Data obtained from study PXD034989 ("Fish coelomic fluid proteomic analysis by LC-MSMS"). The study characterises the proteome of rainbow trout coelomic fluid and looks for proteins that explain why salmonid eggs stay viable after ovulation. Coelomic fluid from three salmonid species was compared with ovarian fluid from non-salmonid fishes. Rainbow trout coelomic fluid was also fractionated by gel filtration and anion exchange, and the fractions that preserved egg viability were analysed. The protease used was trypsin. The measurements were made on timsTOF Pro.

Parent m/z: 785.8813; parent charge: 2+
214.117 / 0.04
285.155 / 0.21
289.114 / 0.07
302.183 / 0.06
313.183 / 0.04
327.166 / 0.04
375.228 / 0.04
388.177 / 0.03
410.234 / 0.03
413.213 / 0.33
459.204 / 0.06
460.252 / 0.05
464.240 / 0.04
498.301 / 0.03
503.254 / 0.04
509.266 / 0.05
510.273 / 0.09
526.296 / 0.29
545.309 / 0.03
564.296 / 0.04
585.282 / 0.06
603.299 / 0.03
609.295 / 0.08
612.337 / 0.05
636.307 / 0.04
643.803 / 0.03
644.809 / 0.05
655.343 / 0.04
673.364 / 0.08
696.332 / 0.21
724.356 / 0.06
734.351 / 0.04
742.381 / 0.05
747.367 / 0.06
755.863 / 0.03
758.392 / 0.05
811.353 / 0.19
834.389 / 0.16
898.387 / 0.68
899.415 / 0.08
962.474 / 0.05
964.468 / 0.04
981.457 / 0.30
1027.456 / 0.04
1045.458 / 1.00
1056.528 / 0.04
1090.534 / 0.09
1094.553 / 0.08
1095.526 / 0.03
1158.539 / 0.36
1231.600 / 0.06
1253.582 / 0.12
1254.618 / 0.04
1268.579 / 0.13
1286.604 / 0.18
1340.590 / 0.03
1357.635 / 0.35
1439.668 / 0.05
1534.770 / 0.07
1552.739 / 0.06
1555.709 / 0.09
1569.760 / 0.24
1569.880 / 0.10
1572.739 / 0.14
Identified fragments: 609.295 y5 | 696.332 y6 | 811.353 y7 | 898.387 y8 | 1045.458 y9 | 1158.539 y10 | 1286.604 y11 | 643.803 y11²⁺ | 1357.635 y12 | 214.117 b2 | 285.155 b3 | 413.213 b4 | 526.296 b5 | 673.364 b6 | 834.389 y8-CH4SO | 981.457 y9-CH4SO | 1027.456 y9-H2O | 1268.579 y11-H2O | 1439.668 y13-NH3 | 509.266 b5-NH3 | 742.381 b7-H2O | 498.301 a5 | 313.183 AQL internal | 460.252 AQLF internal
Best candidate: NVAQLFSDSSM[Oxidation]SIR, confident, 99%
Error: +1.5 ppm | Cleavages seen: 8 of 13 | Protein: Uncharacterized protein (A0A8C9XQK7) | Protein positions: 314-327 | Precursor neutral mass: 1569.748 Da